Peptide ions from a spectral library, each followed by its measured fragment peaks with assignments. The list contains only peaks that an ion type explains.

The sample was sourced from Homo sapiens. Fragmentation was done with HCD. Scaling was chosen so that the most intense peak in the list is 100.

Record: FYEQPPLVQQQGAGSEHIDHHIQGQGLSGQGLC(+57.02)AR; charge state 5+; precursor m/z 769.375
283.144: 67 (a2)
308.197: 12 (internal PPL)
311.139: 39 (b2)
406.185: 37 (y3)
407.266: 14 (internal PPLV)
440.181: 26 (b3)
519.272: 15 (y4)
568.239: 37 (b4)
576.292: 100 (y5)
663.382: 12 (internal PPLVQQ)
665.298: 11 (b5)
704.353: 17 (y6)
744.352: 11 (y7-NH3)
761.371: 53 (y7)
829.065: 14 (y24+++)
831.385: 11 (y8-NH3)
848.405: 71 (y8)
859.931: 12 (y16++)
875.427: 34 (b7)
908.431: 11 (y17-H2O++)
957.467: 12 (b8-NH3)
974.495: 24 (b8)
1018.512: 15 (y10)
1203.598: 13 (y12)
1331.652: 12 (y13)
Assignment confidence: confident

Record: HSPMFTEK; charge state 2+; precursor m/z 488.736
110.072: 100 (H immonium)
120.082: 5 (F immonium)
129.103: 20 (y1-H2O)
130.087: 17 (y1-NH3)
147.114: 24 (y1)
197.105: 22 (a2)
201.107: 4 (internal PM-CO)
207.089: 4 (b2-H2O)
225.100: 92 (b2)
229.102: 11 (internal PM)
258.147: 12 (y2-H2O)
276.158: 10 (y2)
342.155: 2 (b6-H2O++)
376.170: 11 (internal PMF)
376.687: 2 (y6++)
377.207: 19 (y3)
453.195: 9 (b4)
477.220: 8 (internal PMFT)
479.730: 63 (p-H2O++)
524.275: 18 (y4)
582.252: 6 (b5-H2O)
600.265: 6 (b5)
606.263: 9 (internal PMFTE)
655.316: 8 (y5)
683.299: 10 (b6-H2O)
734.360: 7 (y6-H2O)
752.370: 88 (y6)
812.344: 8 (b7-H2O)
821.391: 4 (y7-H2O)
830.360: 4 (b7)
839.402: 44 (y7)
Assignment confidence: confident

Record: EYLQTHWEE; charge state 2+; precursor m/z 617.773
110.071: 11 (H immonium)
130.049: 10 (y1-H2O)
136.076: 22 (Y immonium)
148.060: 27 (y1)
159.091: 4 (W immonium)
239.114: 23 (internal TH)
242.150: 18 (internal LQ)
259.091: 6 (y2-H2O)
265.118: 100 (a2)
275.101: 16 (b2-H2O)
293.113: 35 (b2)
316.129: 13 (internal WE)
324.144: 15 (internal HW)
349.160: 4 (internal QTH-H2O)
367.172: 11 (internal QTH)
388.186: 16 (b3-H2O)
425.191: 15 (internal THW)
462.716: 4 (y7-H2O++)
463.185: 11 (y3)
480.254: 12 (internal LQTH)
553.247: 6 (y8++)
554.236: 14 (internal THWE)
582.230: 4 (y4-H2O)
600.241: 22 (y4)
683.276: 13 (y5-H2O)
701.291: 44 (y5)
754.348: 11 (b6-H2O)
811.335: 23 (y6-H2O)
812.320: 30 (y6-NH3)
829.347: 24 (y6)
924.415: 4 (y7-H2O)
940.423: 15 (b7-H2O)
942.432: 41 (y7)
1069.468: 17 (b8-H2O)
Assignment confidence: confident